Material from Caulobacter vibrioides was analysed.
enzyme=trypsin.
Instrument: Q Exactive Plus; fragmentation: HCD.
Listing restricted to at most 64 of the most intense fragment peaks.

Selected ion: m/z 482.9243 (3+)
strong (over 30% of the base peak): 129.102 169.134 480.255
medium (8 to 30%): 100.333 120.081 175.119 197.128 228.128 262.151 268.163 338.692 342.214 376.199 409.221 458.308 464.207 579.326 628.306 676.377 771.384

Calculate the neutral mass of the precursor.
1445.751 Da, from (m/z − 1.00728) × 3.

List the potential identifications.
LKDEGLDPVAFSR
How sure: 0.98

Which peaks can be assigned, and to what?
120.081  immonium F
169.134  PV-CO internal
175.119  y1
197.128  PV internal
262.151  y2
338.692  y6²⁺
409.221  y3
480.255  y4
579.326  y5
628.306  b12-NH3²⁺
676.377  y6
771.384  b7

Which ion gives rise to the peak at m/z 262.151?
What appears at m/z 262.151 is y2, namely the last 2 residues (SR), charge 1+.